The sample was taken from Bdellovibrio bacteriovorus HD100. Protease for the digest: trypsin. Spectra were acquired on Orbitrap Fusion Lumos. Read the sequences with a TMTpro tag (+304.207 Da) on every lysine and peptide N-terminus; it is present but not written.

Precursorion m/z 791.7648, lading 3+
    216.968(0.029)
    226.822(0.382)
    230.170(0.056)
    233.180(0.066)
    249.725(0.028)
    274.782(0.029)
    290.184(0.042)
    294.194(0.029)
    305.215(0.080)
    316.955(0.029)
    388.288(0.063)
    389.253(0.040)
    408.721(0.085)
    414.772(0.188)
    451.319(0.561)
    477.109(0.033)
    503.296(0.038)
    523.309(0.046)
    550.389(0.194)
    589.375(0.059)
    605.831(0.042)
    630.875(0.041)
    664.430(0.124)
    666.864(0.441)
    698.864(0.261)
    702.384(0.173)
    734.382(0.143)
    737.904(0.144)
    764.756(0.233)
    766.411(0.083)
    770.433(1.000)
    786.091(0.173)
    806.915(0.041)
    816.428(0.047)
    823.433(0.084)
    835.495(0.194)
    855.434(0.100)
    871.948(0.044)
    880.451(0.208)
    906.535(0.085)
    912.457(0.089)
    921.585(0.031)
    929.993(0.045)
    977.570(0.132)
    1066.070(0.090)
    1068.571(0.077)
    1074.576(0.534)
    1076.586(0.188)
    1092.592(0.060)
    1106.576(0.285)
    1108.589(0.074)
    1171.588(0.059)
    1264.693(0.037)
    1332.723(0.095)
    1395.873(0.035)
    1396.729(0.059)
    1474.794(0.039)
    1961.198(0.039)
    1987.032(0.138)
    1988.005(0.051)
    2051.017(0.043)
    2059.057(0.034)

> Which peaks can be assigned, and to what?
305.22	tag ion
408.72	b5-NH3^2
451.32	y1
550.39	y2
589.38	b3
605.83	b8^2
664.43	y3
698.86	b10^2
734.38	b11^2
770.43	precursor-CH4SO^3
786.09	precursor-NH3^3
816.43	b5-NH3
835.50	y5
855.43	b14^2
906.54	y6
912.46	b15^2
977.57	y7
1074.58	y8-H2O
1092.59	y8
1264.69	y10
1332.72	b10-CH4SO
1396.73	b10
1474.79	b12-CH4SO

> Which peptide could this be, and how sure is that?
AGRPM(ox)IYTADAAGNNVK (almost certain)

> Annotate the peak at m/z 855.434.
That peak, m/z 855.434, is b14^2: the first 14 residues (AGRPMIYTADAAGN), charge 2+.